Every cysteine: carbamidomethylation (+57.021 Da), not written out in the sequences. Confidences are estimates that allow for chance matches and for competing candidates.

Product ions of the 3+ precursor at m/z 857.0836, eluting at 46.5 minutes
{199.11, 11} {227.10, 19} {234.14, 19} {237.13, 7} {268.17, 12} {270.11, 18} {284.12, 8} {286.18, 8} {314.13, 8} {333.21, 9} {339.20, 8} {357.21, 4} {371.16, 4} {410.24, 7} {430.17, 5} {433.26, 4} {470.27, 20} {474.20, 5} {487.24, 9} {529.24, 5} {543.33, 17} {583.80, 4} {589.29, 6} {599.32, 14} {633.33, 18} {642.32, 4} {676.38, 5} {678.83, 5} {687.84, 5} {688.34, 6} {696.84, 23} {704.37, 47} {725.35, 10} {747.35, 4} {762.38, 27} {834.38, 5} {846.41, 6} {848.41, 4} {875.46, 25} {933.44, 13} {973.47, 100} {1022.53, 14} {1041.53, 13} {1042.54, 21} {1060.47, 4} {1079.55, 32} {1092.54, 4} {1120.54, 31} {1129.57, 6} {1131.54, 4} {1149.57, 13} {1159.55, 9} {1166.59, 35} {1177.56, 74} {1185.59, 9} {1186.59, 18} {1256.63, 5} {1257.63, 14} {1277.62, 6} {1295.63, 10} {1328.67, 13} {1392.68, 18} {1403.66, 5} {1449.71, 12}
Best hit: YLRAEAPGDFGPESGFLYEHVSK (confidence 0.99)
PTMs: none; Formula: C118H169N29O36; Theoretical neutral mass: 2568.2285 Da; Mass error: +0.2 ppm; Source protein: Glutathione peroxidase (btuE, Q0RPU4); Location: 108-130; Species: Frankia alni; Residues the ladder does not order: Y1-R3, A4-E5, P7-D9, S22-K23
Explained peaks: y2 = 234.14; y3 = 333.21; y4 = 470.27; y5 = 599.32; y6 = 762.38; y7 = 875.46; y8 = 1022.53; y9 = 1079.55; y10 = 1166.59; y10(2+) = 583.80; y11 = 1295.63; y12 = 1392.68; y12(2+) = 696.84; y13 = 1449.71; y13(2+) = 725.35; y17(2+) = 933.44; b3 = 433.26; b5 = 633.33; b6 = 704.37; b9 = 973.47; b9(2+) = 487.24; b10 = 1120.54; b11 = 1177.56; b11(2+) = 589.29; b13 = 1403.66; y11-H2O = 1277.62; y12-H2O(2+) = 687.84; b11-H2O = 1159.55; a6 = 676.38; a10 = 1092.54; a11 = 1149.57; PE-CO internal = 199.11; PE internal = 227.10; HV internal = 237.13; PGD internal = 270.11; GPE internal = 284.12; PES internal = 314.13; GPES internal = 371.16; YEH internal = 430.17; PGDFG internal = 474.20; YEHV internal = 529.24; y12-H2O(2+) 13C = 688.34
Likely also present: VSVVAAGSPGQTDPWLK, 2+, precursor 856.46. Ions: b3 = 286.18; y4 = 543.33; y9 = 1041.53; y11 = 1185.59; y12 = 1256.63

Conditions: The biological material was derived from Frankia alni ACN14a. Protein digestion was performed with trypsin. Instrument | Q Exactive.